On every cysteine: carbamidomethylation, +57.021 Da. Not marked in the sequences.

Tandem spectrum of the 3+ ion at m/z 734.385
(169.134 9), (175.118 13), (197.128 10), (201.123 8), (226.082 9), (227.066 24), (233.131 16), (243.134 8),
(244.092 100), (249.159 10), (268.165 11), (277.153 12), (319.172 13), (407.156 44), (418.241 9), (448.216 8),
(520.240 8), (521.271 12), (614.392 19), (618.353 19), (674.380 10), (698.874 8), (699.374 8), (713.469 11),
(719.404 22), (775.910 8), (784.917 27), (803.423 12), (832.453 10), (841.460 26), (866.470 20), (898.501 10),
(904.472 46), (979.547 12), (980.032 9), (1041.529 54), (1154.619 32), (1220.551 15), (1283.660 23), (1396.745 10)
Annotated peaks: 175.12 = y1; 319.17 = y3; 448.22 = y4; 674.38 = y6; 803.42 = y7; 904.47 = y8; 1041.53 = y9; 521.27 = y9(2+); 1154.62 = y10; 1283.66 = y11; 1396.75 = y12; 698.87 = y12(2+); 784.92 = y14(2+); 841.46 = y15(2+); 244.09 = b2; 407.16 = b3; 520.24 = b4; 775.91 = y14-H2O(2+); 832.45 = y15-H2O(2+); 226.08 = b2-H2O; 227.07 = b2-NH3; 243.13 = int LE; 249.16 = int YL-CO; 277.15 = int YL; 699.37 = y12(2+) iso1
Candidate: DQYLLTALELHTELLESGR (0.99)
Elemental formula: C97H157N25O33; Share of listed intensity explained: 73%; Protein match: RAB11-binding protein RELCH (Relch, Q148V7); Protein positions: 104-122; Measured neutral mass: 2200.133 Da; Residues whose order the peaks leave open: D1-Q2, T6-A7, S17-G18

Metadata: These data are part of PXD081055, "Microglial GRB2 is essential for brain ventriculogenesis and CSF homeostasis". The sample was sourced from Mus musculus. Experimental condition: material: whole brain; genotype: microglia-specific Grb2 knockout (Cx3cr1-Cre Grb2 fl/fl); health: hydrocephalus. The protein sample was treated with trypsin for digestion. Acquired on Q Exactive Plus with HCD.